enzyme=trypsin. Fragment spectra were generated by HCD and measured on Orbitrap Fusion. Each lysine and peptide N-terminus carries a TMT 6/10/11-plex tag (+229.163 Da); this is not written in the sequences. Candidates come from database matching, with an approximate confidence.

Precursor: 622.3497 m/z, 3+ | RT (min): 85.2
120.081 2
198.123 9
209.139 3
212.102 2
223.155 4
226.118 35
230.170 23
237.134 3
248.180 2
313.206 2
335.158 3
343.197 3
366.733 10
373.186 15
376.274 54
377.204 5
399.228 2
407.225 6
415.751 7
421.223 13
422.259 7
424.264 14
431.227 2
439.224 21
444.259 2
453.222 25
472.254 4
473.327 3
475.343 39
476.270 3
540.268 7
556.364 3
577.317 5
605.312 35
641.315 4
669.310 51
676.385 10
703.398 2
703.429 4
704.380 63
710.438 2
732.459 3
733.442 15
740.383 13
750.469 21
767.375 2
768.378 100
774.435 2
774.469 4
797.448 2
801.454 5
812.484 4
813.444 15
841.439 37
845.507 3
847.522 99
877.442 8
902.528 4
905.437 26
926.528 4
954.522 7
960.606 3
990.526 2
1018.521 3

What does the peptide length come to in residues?
It contains 11 residues.

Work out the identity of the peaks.
immonium F 120.081, int. PQ-CO 198.123, int. VH-CO 209.139, int. PQ 226.118, intact tag 230.170, int. VH 237.134, int. PQF 373.186, y(1) 376.274, b(1) 377.204, y(5)-NH3^2 415.751, y(5)^2 424.264, b(5)^2 453.222, int. PQFV 472.254, y(2) 475.343, b(2)-CH4SO 476.270, b(2) 540.268, b(3)-CH4SO 605.312, a(3) 641.315, b(3) 669.310, b(4)-CH4SO 704.380, y(4)-H2O 732.459, y(4)-NH3 733.442, a(4) 740.383, y(4) 750.469, b(4) 768.378, b(5)-CH4SO 841.439, y(5) 847.522, a(5) 877.442, b(5) 905.437, b(6)-CH4SO 954.522, y(6) 960.606, a(6) 990.526, b(6) 1018.521

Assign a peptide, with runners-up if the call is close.
- M(+15.99)YEVHIPQFVK [0.99]